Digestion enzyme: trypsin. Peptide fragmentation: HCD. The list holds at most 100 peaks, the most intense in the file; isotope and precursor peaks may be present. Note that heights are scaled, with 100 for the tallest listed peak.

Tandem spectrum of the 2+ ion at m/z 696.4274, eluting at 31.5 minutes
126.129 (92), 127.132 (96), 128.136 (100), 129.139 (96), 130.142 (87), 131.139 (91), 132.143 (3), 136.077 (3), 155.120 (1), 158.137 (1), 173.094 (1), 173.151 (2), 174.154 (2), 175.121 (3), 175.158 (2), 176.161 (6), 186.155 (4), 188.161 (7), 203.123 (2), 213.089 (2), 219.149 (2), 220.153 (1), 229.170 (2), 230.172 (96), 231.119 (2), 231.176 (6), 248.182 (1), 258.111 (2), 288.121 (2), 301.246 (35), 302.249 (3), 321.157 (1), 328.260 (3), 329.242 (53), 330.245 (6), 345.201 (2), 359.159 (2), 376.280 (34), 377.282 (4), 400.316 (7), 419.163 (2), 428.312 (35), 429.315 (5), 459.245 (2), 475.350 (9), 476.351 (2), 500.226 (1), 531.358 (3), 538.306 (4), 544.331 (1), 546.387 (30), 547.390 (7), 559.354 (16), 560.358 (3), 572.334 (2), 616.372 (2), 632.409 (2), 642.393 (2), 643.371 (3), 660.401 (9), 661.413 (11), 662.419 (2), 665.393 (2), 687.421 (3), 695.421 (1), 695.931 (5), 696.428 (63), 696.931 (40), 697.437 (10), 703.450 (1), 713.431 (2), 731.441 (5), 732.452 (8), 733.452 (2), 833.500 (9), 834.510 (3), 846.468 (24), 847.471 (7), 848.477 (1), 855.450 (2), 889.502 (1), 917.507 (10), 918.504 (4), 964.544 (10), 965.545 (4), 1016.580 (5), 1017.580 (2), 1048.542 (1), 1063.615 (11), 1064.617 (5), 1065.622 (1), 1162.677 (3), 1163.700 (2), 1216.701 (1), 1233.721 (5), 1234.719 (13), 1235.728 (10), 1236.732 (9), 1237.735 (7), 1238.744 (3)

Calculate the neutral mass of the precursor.
Evaluating 2 × (m/z − 1.00728) gives 1390.840 Da.

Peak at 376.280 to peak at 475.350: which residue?
The spacing of 99.070 matches valine (V), whose residue mass is 99.068.

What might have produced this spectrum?
* (+229.16)-VVMTADAVK(+229.16) 99%

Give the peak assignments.
tag reporter = 128.136, tag reporter = 129.139, tag ion = 230.172, tag reporter = 127.132, tag reporter = 126.129, tag reporter = 131.139, tag reporter = 130.142, precursor 2+ = 696.428, b1 = 329.242, precursor 2+ iso1 = 696.931, a1 = 301.246, b2 = 428.312, y1 = 376.280, y3 = 546.387, b6 = 846.468, b3 = 559.354, y8 = 1063.615, y4 = 661.413, precursor 2+ iso2 = 697.437, y7 = 964.544, b7 = 917.507, y2 = 475.350, b4 = 660.401, y6 = 833.500, y5 = 732.452, b6 iso1 = 847.471, a2 = 400.316, y3 iso1 = 547.390, b1 iso1 = 330.245, tag ion iso1 = 231.176, b8 = 1016.580, b2 iso1 = 429.315, y8 iso1 = 1064.617, b5 = 731.441, y7 iso1 = 965.545, y1 iso1 = 377.282, b7 iso1 = 918.504, a1 iso1 = 302.249, y6 iso1 = 834.510, a3 = 531.358, b3 iso1 = 560.358, tag reporter iso1 = 132.143, precursor-H2O 2+ = 687.421, b8 iso1 = 1017.580, y4 iso1 = 662.419, a4 = 632.409, y5 iso1 = 733.452, internal TAD = 288.121, internal VM = 231.119, internal MTAD = 419.163, internal TADA = 359.159, internal ADA = 258.111, b4-H2O = 642.393, y2 iso1 = 476.351, internal VM-CO = 203.123, b5-H2O = 713.431, internal TA = 173.094, a5 = 703.450, b6 iso2 = 848.477, y8 iso2 = 1065.622

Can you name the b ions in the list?
b1, b2, b3, b4, b5, b6, b7 and b8.

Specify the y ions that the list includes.
y1, y2, y3, y4, y5, y6, y7 and y8.

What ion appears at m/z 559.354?
The identity of the m/z 559.354 peak is b3: the first 3 residues (VVM), charge 1+.

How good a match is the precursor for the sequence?
By calculation the m/z is 696.4203, which means an error of +10.3 ppm.